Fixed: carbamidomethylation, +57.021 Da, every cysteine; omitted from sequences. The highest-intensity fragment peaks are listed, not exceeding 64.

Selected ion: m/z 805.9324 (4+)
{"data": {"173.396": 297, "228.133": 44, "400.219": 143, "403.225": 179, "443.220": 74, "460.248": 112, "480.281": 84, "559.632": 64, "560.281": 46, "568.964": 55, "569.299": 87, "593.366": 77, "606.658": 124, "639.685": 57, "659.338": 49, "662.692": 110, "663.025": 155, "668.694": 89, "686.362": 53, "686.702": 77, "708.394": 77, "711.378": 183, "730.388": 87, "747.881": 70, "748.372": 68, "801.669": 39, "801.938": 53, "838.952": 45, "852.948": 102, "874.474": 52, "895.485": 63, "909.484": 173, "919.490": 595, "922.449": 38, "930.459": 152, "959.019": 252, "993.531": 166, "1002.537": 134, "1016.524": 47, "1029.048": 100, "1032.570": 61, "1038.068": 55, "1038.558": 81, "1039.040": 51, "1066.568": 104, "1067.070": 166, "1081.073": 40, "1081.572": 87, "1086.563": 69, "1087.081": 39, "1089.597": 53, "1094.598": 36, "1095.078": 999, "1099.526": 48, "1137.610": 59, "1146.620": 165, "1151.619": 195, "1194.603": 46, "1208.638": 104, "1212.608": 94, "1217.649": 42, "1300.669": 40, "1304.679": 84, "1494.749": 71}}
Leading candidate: WVDWHVVHQLGHPILVSAGGINPDIYAVK (secure, 99%)
Formula: C152H226N40O38
Error: +0.7 ppm
Intensity explained: 71%
Cleavages seen: 15 of 28
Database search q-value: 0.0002
Species: Ferrimicrobium acidiphilum
Precursor neutral mass: 3219.700 Da
Interpreted peaks:
- 1095.08: b_20^2
- 919.49: y_8
- 959.02: b_16^2
- 1151.62: b_21^2
- 711.38: b_19^3
- 403.23: y_7^2
- 909.48: b_15^2
- 1067.07: b_19^2 13C
- 993.53: b_17-H2O^2
- 1146.62: y_11
- 1002.54: b_17^2
- 606.66: b_15^3
- 460.25: y_8^2
- 1066.57: b_19^2
- 1208.64: b_22^2
- 852.95: b_14^2
- 1029.05: b_18-H2O^2
- 668.69: b_17^3
- 730.39: b_20^3
- 569.30: b_14^3 13C
- 480.28: y_4
- 1304.68: y_13
- 708.39: y_6
- 593.37: y_5
- 1494.75: b_12
- 747.88: b_12^2
- 1086.56: b_20-NH3^2
- 1032.57: y_9
- 639.69: b_16^3
- 568.96: b_14^3
- 1038.07: b_18^2
- 1089.60: y_10
- 659.34: int PDIYAV
- 228.13: int IN
- 1217.65: y_12
- 1300.67: b_10
- 801.67: parent-NH3^4
- 922.45: b_7

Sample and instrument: Taxonomy: Ferrimicrobium acidiphilum DSM 19497. The sample: run type: fraction series; strain: DSM 19497; material: cells; fraction: basic reverse phase fraction 07. The enzyme used for digestion was trypsin. Setup: Orbitrap Fusion, HCD.